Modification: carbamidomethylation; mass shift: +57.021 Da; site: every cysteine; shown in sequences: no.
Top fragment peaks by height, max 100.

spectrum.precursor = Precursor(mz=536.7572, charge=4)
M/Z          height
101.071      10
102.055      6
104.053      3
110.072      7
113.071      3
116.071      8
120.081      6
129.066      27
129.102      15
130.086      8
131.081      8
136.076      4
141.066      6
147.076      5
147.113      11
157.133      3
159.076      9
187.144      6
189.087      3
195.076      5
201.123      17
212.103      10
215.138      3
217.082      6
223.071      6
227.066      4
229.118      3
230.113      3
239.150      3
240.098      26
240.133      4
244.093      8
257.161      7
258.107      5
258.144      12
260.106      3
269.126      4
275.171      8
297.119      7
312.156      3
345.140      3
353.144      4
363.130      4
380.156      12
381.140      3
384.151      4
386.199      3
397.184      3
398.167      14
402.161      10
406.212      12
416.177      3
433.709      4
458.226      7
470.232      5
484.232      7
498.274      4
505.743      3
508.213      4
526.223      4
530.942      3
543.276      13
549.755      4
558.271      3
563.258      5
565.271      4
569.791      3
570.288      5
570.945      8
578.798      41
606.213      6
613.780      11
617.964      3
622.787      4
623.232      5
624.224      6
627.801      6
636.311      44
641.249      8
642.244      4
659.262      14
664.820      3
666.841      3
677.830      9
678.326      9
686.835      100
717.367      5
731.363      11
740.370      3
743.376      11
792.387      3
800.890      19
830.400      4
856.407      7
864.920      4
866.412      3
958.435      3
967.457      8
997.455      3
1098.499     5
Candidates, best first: {"EQGTQDITDASERGLHMQK": "very strong, 99%"}
PTMs: none; Molecular formula: C86H142N28O34S; Monoisotopic mass: 2142.9964 Da; Error: +1.5 ppm; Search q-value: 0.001; Protein: Neurocan core protein (NCAN, O14594); Protein positions: 23-41; Protein's organism: Homo sapiens; Cleavage: one end was not made by the enzyme
Fragment matches:
101.071 → Q immonium
102.055 → a1
104.053 → M immonium
110.072 → H immonium
129.102 → y1-H2O
130.086 → y1-NH3
131.081 → internal-GT-CO
141.066 → internal-GT-H2O
147.113 → y1
159.076 → internal-GT
187.144 → internal-IT-CO
189.087 → internal-TD-CO
201.123 → internal-DI-CO
215.138 → internal-IT
217.082 → internal-TD
229.118 → internal-DI
230.113 → a2
240.098 → b2-H2O
244.093 → internal-QD
257.161 → y2-H2O
258.107 → b2
258.144 → y2-NH3
260.106 → internal-MQ
275.171 → y2
297.119 → b3-H2O
345.140 → internal-TQD
386.199 → y10(3+)
398.167 → b4-H2O
402.161 → internal-GTQD
406.212 → y3
416.177 → b4
458.226 → y12(3+)
526.223 → b5-H2O
569.791 → y10-H2O(2+)
570.288 → y10-NH3(2+)
578.798 → y10(2+)
627.801 → y11-NH3(2+)
636.311 → y11(2+)
641.249 → b6-H2O
659.262 → b6
677.830 → y12-H2O(2+)
678.326 → y12-NH3(2+)
686.835 → y12(2+)
743.376 → y13(2+)
800.890 → y14(2+)
856.407 → y15-NH3(2+)
864.920 → y15(2+)

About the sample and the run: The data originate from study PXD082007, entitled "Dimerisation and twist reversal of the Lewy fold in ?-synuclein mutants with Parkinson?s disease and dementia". Sample origin: Homo sapiens. The sample: material: brain; extract: sarkosyl-insoluble fraction; method: label-free LC-MS/MS, Q Exactive Plus. The sample was digested using trypsin. Fragmentation technique: HCD.